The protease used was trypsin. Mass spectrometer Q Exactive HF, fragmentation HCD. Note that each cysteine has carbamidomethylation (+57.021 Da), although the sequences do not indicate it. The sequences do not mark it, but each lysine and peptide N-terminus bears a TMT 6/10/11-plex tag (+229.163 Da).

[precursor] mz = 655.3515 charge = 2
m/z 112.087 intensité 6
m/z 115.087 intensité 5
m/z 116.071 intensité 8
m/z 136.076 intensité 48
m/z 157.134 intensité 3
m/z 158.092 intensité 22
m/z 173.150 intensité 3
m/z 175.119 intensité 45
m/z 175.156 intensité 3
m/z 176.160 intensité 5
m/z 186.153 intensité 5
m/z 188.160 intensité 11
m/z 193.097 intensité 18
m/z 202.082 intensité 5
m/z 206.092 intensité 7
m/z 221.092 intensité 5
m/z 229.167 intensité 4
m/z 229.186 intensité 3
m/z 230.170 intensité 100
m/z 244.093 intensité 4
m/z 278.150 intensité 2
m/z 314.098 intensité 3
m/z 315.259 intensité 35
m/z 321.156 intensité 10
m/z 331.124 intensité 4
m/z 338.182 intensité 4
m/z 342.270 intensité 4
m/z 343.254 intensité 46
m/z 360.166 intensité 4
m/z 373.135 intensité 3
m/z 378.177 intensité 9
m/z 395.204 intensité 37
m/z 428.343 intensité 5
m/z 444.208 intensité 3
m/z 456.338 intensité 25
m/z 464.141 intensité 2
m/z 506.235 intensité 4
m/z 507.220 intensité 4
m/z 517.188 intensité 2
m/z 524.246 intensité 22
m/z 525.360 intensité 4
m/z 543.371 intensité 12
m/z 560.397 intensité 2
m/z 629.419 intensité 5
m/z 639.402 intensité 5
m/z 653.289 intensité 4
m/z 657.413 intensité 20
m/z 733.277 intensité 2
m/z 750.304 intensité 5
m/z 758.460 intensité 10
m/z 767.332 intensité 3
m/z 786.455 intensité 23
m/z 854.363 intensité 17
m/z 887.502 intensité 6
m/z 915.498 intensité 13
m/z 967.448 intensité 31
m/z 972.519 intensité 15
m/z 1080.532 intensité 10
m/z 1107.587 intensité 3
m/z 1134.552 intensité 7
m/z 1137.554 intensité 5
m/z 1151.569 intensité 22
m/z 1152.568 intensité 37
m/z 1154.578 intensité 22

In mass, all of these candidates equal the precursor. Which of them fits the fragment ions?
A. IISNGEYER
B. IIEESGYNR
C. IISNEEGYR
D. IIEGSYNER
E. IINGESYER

The answer is IISNEEGYR, option C.

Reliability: almost certain, 99%
Annotated peaks:
immonium R-NH3 112.087
immonium Y 136.076
y1-NH3 158.092
y1 175.119
int GY-CO 193.097
int SN 202.082
int GY 221.092
cleaved tag 230.170
int NE 244.093
a1 315.259
y2-NH3 321.156
int SNE 331.124
y2 338.182
b1 343.254
int NEE 373.135
y3-NH3 378.177
y3 395.204
a2 428.343
int ISNE 444.208
b2 456.338
y4-H2O 506.235
y4-NH3 507.220
y4 524.246
b3-H2O 525.360
b3 543.371
a4 629.419
b4-H2O 639.402
y5 653.289
b4 657.413
y6-NH3 750.304
a5 758.460
y6 767.332
b5 786.455
y7 854.363
a6 887.502
b6 915.498
y8 967.448
b7 972.519